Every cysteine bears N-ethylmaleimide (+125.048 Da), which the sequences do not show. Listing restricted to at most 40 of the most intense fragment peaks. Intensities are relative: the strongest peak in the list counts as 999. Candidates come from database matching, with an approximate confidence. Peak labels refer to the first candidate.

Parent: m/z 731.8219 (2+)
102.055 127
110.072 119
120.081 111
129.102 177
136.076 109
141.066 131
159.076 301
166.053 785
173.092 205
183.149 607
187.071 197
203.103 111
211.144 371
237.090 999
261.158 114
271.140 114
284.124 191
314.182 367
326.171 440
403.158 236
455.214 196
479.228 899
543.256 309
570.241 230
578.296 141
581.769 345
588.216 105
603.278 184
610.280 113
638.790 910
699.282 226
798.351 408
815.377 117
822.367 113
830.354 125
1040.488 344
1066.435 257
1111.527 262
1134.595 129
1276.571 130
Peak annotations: 166.053 -> y1, 237.090 -> y2, 479.228 -> y3, 578.296 -> y4, 822.367 -> y6, 1066.435 -> y8, 1276.571 -> y10, 638.790 -> y10²⁺, 187.071 -> b2, 284.124 -> b3, 173.092 -> y2-CH4SO, 159.076 -> a2, 183.149 -> internal-PL-CO, 211.144 -> internal-PL, 314.182 -> internal-K(+114.04)A, 326.171 -> internal-PLD, 455.214 -> internal-EPLD, 570.241 -> internal-PLDED, 699.282 -> internal-PLDEDE, 102.055 -> E immonium
ID: GEPLDEDEVK(+114.04)AM(+15.99), probability 0.99
Modified residues: a diglycine remnant of ubiquitin on K10 and oxidation on M12
Precursor error: -0.1 ppm
Backbone bonds with an ion: 8 of 11
Stretches of unproven order: G1-E2, D5-E6, D7-E8

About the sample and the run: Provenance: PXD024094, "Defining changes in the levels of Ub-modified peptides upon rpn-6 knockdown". The sample comes from Caenorhabditis elegans. Sample details: material: whole worms; genotype: wild type; time: day 5 of adulthood; extract: diGly (K-ε-GG) peptide enrichment; treatment: rpn-6 RNAi. The proteins had been digested by trypsin. Fragmentation: HCD; instrument: Q Exactive HF.